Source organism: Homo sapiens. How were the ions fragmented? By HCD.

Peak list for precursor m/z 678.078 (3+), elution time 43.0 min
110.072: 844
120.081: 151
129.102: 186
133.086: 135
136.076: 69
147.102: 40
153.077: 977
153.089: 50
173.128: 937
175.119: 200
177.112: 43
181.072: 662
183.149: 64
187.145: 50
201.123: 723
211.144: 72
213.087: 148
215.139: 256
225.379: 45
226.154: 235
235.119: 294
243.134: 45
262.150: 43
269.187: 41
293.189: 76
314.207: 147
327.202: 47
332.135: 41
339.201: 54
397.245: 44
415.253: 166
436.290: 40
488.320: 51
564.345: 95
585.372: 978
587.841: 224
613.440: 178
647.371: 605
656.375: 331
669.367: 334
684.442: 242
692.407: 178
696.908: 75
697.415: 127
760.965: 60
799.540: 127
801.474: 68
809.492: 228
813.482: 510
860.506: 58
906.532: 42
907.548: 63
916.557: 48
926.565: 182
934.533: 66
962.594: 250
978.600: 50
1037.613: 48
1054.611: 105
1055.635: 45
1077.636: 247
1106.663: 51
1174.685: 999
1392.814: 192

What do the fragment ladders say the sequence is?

Precursor (3+) at m/z 678.078: neutral mass 2031.212 Da.

y ladder, read from the C-terminal end, beginning with water plus a proton (19.018):
y1 175.119: +156.101 = R
y2 262.150: +87.031 = S
y4 488.320: +226.170 = possibly L/I + L/I
y5 585.372: +97.052 = P
y6 684.442: +99.070 = V
y7 813.482: +129.040 = E
y8 926.565: +113.083 = L/I
y9 1054.611: +128.046 = Q
y(n) 1392.814: +338.203 = an unassigned stretch
Beyond the last y ion, up to the whole peptide (MH+): 639.41 = an unassigned stretch

b series, reading in from the N-terminus, initial value a proton (1.007):
b2 201.123: +200.116 = a gap that could be L/I + S, or T + V
b3 314.207: +113.084 = L/I
b4 415.253: +101.046 = T
b(n) 978.600: +563.347 = an unassigned stretch
b(n) 1106.663: +128.063 = Q

Across the two ladders, b 415.253 to the complement of y 1392.814: 225.16 = a gap that could be K + P

Putting the steps together: [gap 200.116]LT[gap 225.16][gap 338.203]QLEVP[gap 226.170]SR. This is not a full sequence. Each L may be isoleucine.

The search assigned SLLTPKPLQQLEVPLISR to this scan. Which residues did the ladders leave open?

Gap 200.116 -> SL (200.116)
Gap 225.16 -> PK (225.148)
Gap 338.203 -> PLQ (338.195)
Gap 226.170 -> LI (226.168)
The whole peptide comes to 2031.209 Da, against 2031.212 measured.

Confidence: 0.99
Labelled peaks: a2 at 173.128 | y1 at 175.119 | b2 at 201.123 | y2 at 262.150 | y5²⁺ at 293.189 | b3 at 314.207 | TPK internal at 327.202 | PLQ internal at 339.201 | b4-H2O at 397.245 | b4 at 415.253 | PKPL internal at 436.290 | y4 at 488.320 | y5 at 585.372 | y6 at 684.442 | PKPLQQ internal at 692.407 | y12²⁺ at 696.908 | y12²⁺ M+1 at 697.415 | y13²⁺ at 760.965 | y14²⁺ at 809.492 | y7 at 813.482 | y16-H2O²⁺ at 907.548 | y16²⁺ at 916.557 | y8 at 926.565 | b9 at 978.600 | y9-NH3 at 1037.613 | y9 at 1054.611 | b10 at 1106.663 | y12 at 1392.814